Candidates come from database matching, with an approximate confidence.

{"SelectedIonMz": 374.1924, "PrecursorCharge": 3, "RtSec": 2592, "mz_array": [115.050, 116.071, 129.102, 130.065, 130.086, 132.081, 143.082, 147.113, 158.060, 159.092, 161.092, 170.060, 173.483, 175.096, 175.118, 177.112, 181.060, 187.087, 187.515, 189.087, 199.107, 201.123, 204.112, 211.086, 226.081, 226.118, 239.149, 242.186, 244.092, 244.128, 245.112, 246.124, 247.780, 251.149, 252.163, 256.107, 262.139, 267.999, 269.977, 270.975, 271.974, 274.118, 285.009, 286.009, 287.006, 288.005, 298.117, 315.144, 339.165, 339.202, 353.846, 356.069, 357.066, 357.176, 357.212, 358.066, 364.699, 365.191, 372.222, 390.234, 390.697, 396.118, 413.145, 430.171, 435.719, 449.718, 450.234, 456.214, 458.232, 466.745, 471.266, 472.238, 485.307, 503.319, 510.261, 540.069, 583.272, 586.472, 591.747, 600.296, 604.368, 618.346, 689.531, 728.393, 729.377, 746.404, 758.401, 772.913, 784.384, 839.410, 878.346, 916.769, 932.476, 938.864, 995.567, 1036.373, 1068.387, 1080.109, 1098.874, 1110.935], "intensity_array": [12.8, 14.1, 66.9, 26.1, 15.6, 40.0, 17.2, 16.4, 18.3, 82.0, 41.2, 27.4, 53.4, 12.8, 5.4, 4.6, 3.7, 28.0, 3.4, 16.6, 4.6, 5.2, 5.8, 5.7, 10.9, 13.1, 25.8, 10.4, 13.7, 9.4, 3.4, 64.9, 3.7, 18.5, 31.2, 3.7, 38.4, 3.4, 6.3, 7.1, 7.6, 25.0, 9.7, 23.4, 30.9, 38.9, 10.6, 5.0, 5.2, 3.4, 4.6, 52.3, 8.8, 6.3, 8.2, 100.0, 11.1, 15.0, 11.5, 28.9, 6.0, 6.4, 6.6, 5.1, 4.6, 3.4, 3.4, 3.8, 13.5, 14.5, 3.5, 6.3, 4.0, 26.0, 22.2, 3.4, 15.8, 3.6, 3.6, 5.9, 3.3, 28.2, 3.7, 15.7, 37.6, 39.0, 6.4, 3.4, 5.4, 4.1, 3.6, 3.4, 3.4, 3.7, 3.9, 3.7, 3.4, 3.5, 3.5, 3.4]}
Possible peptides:
1) TSWQDLKDK: 99%
Modifications: none
Formula: C49H77N13O17
Precursor mass error: -0.6 ppm
Matched intensity: 40%
Bond coverage: 8 of 8
From protein: Gbp1p (GBP1, Q39568)
Residues: 22-30
Residues the ladder does not order: none
Marked peaks: immonium W at 159.092; y1-H2O at 129.102; a2 at 161.092; y6 at 746.404; y2 at 262.139; y6-NH3 at 729.377; y4(2+) at 252.163; y3 at 390.234; y5 at 618.346; y4 at 503.319; y8(2+) at 510.261; b2 at 189.087; y1 at 147.113; y6-H2O at 728.393; y1-NH3 at 130.086; y6-NH3(2+) at 365.191; y7(2+) at 466.745; y7-NH3(2+) at 458.232; y3-H2O at 372.222; y6-H2O(2+) at 364.699; y2-H2O at 244.128; internal DLK at 357.212; internal QDL at 357.176; internal DLKD at 472.238; internal WQD at 430.171; y4-H2O at 485.307; y2-NH3 at 245.112; y7 at 932.476

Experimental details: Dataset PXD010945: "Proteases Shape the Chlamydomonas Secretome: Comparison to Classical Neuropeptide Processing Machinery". Sampled organism(s): Chlamydomonas reinhardtii. Experimental condition: material: soluble secretome of mating gametes; extract: SDS-PAGE gel slice, tryptic digest. The peptides result from digestion with trypsin. How were the spectra acquired? On Orbitrap Fusion, using HCD.